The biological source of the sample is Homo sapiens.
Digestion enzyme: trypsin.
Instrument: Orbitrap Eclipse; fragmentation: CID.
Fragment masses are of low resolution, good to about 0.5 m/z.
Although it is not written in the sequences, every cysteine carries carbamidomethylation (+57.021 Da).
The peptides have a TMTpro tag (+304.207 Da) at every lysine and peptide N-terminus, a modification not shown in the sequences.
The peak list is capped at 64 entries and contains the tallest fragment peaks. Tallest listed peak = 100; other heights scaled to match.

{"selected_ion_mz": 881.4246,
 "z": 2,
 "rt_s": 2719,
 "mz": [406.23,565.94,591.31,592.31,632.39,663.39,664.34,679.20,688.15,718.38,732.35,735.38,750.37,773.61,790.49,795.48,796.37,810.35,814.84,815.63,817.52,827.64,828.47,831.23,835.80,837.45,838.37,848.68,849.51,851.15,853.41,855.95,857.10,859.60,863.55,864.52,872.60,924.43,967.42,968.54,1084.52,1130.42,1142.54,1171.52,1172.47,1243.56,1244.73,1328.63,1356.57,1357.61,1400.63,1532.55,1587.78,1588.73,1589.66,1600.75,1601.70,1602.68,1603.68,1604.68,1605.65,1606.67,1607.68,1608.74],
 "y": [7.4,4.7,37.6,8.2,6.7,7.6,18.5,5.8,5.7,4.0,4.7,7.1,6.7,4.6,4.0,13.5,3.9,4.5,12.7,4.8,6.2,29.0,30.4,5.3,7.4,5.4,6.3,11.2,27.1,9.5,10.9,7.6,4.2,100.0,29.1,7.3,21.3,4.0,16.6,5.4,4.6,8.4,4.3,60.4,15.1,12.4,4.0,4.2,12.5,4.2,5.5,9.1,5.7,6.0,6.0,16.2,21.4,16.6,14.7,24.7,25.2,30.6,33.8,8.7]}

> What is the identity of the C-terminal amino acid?
It is arginine (R).

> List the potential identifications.
GNDSCEYLLSSGR
ID confidence: 99%

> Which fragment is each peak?
y10 1171.52, b3 591.31, p-H2O++ 872.60, b6 967.42, y10 M+1 1172.47, y7 795.48, b9 1356.57, b8 1243.56, b7 1130.42, b3 M+1 592.31, y4 406.23, y6 632.39, b5 838.37, b12 M+1 1588.73, b12 1587.78, y12 1400.63, b6 M+1 968.54, y9 1084.52, a5 810.35, a9 1328.63, b9 M+1 1357.61, y8 924.43, b8 M+1 1244.73, y7 M+1 796.37

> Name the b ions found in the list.
b3, b5, b6, b7, b8, b9 and b12.

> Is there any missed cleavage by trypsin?
No, none.

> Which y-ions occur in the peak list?
y4, y6, y7, y8, y9, y10 and y12.